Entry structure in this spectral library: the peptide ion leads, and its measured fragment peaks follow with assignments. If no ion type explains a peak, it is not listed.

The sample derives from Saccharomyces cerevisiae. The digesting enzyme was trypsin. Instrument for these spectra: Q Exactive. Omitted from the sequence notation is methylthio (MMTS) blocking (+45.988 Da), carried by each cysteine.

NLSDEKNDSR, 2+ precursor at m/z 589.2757
84.081 (1.6) <Imm-K-NH3>
86.097 (23.5) <Imm-L/I>
87.056 (1.4) <a1>
88.040 (1.9) <Imm-D>
175.119 (5.8) <y1>
183.113 (19.8) <int LS-H2O>
200.139 (100.0) <a2>
201.125 (1.5) <int LS>
211.107 (5.2) <b2-NH3>
228.134 (33.0) <b2>
245.124 (1.8) <y2-NH3>
262.151 (86.3) <y2>
298.140 (2.1) <b3-NH3>
315.166 (4.7) <b3>
332.109 (1.3) <int SDE>
358.173 (1.7) <int KND>
365.678 (2.3) <y6-H2O(2+)>
374.683 (2.0) <y6(2+)>
377.178 (4.4) <y3>
430.194 (1.3) <b4>
432.196 (1.5) <y7(2+)>
467.204 (1.2) <y8-NH3(2+)>
475.712 (16.6) <y8(2+)>
487.216 (1.5) <int DEKN>
491.222 (14.0) <y4>
532.252 (7.6) <y9(2+)>
580.273 (1.9) <precursor-H2O(2+)>
580.767 (7.8) <precursor-NH3(2+)>
619.315 (15.5) <y5>
730.347 (1.3) <y6-H2O>
748.361 (19.6) <y6>
863.385 (23.5) <y7>
916.404 (10.9) <b8>
932.398 (6.0) <y8-H2O>
950.417 (81.8) <y8>
P(correct): 99%

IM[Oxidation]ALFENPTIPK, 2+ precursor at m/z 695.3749
102.055 (12.5) <Imm-E>
120.081 (79.1) <Imm-F>
129.102 (100.0) <y1-H2O>
130.086 (10.0) <y1-NH3>
147.113 (48.1) <y1>
197.128 (9.0) <b2-CH4SO>
226.154 (15.9) <y2-H2O>
244.165 (99.0) <y2>
261.125 (57.3) <b2>
332.164 (75.3) <b3>
555.354 (16.1) <y5>
798.430 (10.5) <y7>
945.494 (39.1) <y8>
1129.610 (38.1) <y10>
P(correct): 99%

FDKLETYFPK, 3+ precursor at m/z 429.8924
102.055 (4.2) <Imm-E>
120.081 (100.0) <Imm-F>
129.102 (34.6) <y1-H2O>
130.086 (6.1) <y1-NH3>
136.075 (22.6) <Imm-Y>
147.112 (10.5) <y1>
226.153 (6.6) <y2-H2O>
237.123 (1.6) <int TY-CO>
244.128 (4.1) <b4-NH3(2+)>
244.165 (32.3) <y2>
265.118 (1.5) <int TY>
357.212 (1.9) <int DKL>
391.234 (8.8) <y3>
486.266 (1.6) <b4-H2O>
504.279 (3.4) <b4>
554.294 (4.2) <y4>
644.334 (17.2) <precursor(2+)>
655.339 (4.6) <y5>
716.361 (1.4) <b6-H2O>
734.366 (1.9) <b6>
766.365 (1.3) <y6-H2O>
784.385 (6.1) <y6>
879.429 (1.6) <b7-H2O>
897.463 (6.8) <y7>
P(correct): 99%

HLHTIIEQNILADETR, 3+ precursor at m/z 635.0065
175.118 (27.4) <y1>
251.148 (8.6) <b2>
276.164 (19.4) <y2>
405.208 (11.8) <y3>
486.767 (9.2) <b8(2+)>
489.253 (8.3) <b4>
520.236 (6.7) <y4>
543.789 (10.7) <b9(2+)>
584.327 (7.1) <b5-H2O>
591.269 (67.5) <y5>
602.341 (10.4) <b5>
704.354 (100.0) <y6>
817.436 (19.3) <y7>
844.455 (19.7) <b7>
931.479 (7.8) <y8>
1059.536 (6.8) <y9>
1086.557 (7.8) <b9>
P(correct): 99%

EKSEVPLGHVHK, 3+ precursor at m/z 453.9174
102.055 (13.8) <a1>
110.071 (22.6) <Imm-H>
129.102 (100.0) <y1-H2O>
130.086 (19.4) <y1-NH3>
147.112 (25.8) <y1>
240.133 (27.4) <b2-H2O>
258.144 (4.0) <b2>
266.161 (14.0) <y2-H2O>
284.170 (17.2) <y2>
294.153 (3.4) <int GHV>
327.165 (4.5) <b3-H2O>
383.239 (4.1) <y3>
394.230 (13.6) <y7(2+)>
405.223 (3.0) <int PLGH>
456.207 (10.1) <b4-H2O>
504.291 (10.1) <int PLGHV>
555.275 (21.4) <b5-H2O>
577.318 (24.7) <y5>
641.350 (7.9) <int PLGHVH>
690.406 (14.4) <y6>
787.452 (34.6) <y7>
P(correct): 99%